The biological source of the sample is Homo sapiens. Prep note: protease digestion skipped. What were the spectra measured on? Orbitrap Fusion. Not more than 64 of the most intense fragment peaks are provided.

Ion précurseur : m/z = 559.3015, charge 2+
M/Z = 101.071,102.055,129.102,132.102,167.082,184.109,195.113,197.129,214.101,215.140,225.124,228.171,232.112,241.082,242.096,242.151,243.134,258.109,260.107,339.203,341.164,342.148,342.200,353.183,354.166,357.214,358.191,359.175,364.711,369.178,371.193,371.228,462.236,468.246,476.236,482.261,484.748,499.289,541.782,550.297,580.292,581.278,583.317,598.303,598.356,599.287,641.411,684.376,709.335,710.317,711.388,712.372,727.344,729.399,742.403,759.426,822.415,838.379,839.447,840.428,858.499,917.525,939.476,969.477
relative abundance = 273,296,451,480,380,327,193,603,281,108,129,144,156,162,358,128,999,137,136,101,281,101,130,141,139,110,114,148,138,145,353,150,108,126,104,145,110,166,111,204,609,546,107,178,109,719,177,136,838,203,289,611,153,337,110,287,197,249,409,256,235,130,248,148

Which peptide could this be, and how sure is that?
- QMVKELQEI | 0.99

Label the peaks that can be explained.
101.07 (a1); 102.06 (imm. E); 132.10 (y1); 228.17 (internal VK); 232.11 (a2); 242.10 (b2-18); 242.15 (internal LQ); 243.13 (y2-18); 258.11 (internal QE); 260.11 (b2); 339.20 (internal VKE-18); 341.16 (b3-18); 342.15 (b3-17); 357.21 (internal VKE); 359.18 (b3); 371.19 (y3-18); 371.23 (internal KEL); 484.75 (b8-18(2+)); 499.29 (internal KELQ); 550.30 (prec-18(2+)); 598.30 (b5-18); 599.29 (b5-17); 711.39 (b6-18); 712.37 (b6-17); 729.40 (b6); 742.40 (y6-17); 759.43 (y6); 839.45 (b7-18); 840.43 (b7-17); 858.50 (y7); 969.48 (b8-17)